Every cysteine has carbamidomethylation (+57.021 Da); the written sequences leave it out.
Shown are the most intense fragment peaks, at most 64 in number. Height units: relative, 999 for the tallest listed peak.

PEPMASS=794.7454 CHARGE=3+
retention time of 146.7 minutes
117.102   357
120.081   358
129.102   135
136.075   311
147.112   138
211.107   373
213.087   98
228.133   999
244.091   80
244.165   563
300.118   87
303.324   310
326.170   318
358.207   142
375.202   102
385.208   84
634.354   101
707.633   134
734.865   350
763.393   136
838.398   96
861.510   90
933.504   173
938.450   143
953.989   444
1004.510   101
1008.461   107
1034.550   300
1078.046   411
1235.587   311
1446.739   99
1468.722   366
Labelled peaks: {"120.081": "immonium F", "129.102": "y_1-H2O", "136.075": "immonium Y", "147.112": "y_1", "211.107": "b_2-NH3", "213.087": "int PD", "228.133": "b_2", "244.165": "y_2", "326.170": "int PDL", "358.207": "y_3", "375.202": "b_3", "634.354": "y_5", "734.865": "y_13²⁺", "763.393": "y_6", "933.504": "y_8", "953.989": "y_17²⁺", "1004.510": "y_18²⁺", "1034.550": "y_9", "1078.046": "y_19²⁺", "1235.587": "b_11", "1468.722": "y_13"}
Hits:
1. VQFTPDLLPSDITGIEIYNPK and a sodium ion in place of a proton (+21.982 Da), position not fixed by the fragments: very likely

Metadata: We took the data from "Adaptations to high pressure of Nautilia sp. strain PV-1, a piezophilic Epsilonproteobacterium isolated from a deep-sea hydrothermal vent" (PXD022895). Biological source: Nautilia sp. PV-1. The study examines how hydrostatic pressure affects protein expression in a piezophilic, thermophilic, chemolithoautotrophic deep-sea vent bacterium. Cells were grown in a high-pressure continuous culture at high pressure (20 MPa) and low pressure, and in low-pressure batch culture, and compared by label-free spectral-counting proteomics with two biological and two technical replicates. Sample details: strain: PV-1; material: cells; genome: NZ_CP026530. Proteolysis was carried out with trypsin. Data were collected on Q Exactive HF.